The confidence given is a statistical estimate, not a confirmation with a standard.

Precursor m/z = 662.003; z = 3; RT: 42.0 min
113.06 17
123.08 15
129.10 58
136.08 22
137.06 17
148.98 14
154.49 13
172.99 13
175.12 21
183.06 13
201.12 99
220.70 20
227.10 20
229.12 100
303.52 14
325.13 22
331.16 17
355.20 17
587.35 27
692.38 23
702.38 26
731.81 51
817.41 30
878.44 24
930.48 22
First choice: VEAGEDPEKVLDDLGLER (very likely, 90%)
Modified residues: none
Intensity explained: 57%
Backbone bonds with an ion: 7 of 17
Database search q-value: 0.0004
From protein: DNA-directed RNA polymerase subunit Rpo10 (rpo10, P60292)
Position in protein: 25-42
Taxon: Pyrococcus furiosus
Precursor neutral mass: 1982.987 Da
Order not shown by the fragments: V1-E2, A3-D6, P7-V10, L14-E17
Interpreted peaks:
175.12  y1
587.35  y5
702.38  y6
817.41  y7
930.48  y8
692.38  y12^2+
878.44  y16^2+
229.12  b2
201.12  a2
227.10  internal PE
355.20  internal PEK

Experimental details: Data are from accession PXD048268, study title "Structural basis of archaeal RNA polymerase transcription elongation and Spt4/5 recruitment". Sample: Pyrococcus furiosus. Conditions of this sample: material: His-tag affinity eluate from cell lysate; genotype: His-tagged rpoD (RNA polymerase subunit D); treatment: pulldown bait: His-tagged RNA polymerase; time: 12 hours growth; medium: half-strength SME with yeast extract, peptone, pyruvate; setting: 95 °C, anaerobic. Digestion was done with trypsin. Note that the instrument was Q Exactive HF.